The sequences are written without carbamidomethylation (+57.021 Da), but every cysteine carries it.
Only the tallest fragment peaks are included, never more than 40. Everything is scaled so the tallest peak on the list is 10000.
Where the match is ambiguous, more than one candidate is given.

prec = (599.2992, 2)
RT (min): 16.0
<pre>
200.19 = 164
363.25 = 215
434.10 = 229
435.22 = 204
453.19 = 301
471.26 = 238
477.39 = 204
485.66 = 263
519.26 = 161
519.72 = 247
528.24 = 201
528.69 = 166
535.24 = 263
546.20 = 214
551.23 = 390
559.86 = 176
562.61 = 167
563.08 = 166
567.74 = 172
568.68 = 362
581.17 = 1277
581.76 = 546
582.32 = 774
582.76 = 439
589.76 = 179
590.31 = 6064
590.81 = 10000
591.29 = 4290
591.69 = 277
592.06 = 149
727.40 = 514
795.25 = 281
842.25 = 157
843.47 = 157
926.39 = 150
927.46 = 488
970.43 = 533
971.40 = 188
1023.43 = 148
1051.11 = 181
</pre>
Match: QVQDHINTSR [confident]
Chemical formula: C48H80N18O18 | Monoisotopic mass: 1196.5898 Da | Precursor neutral mass: 1196.584 Da
Peak annotations:
200.19 → a2
363.25 → y3
453.19 → b4-H2O
471.26 → b4
477.39 → y4
535.24 → y9^2+
727.40 → y6
970.43 → y8
971.40 → y8 M+1

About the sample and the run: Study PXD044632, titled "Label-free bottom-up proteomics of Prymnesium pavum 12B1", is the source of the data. The material is from Prymnesium parvum. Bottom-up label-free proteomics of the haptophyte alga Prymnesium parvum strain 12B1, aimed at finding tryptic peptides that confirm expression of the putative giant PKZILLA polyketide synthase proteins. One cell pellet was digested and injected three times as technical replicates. Sample details: strain: 12B1; material: lyophilized cell pellet; extract: tryptic peptides (urea/SDS lysate). enzyme=trypsin. Acquired on Orbitrap Fusion with CID. The fragment scans are low resolution (about ±0.5 m/z).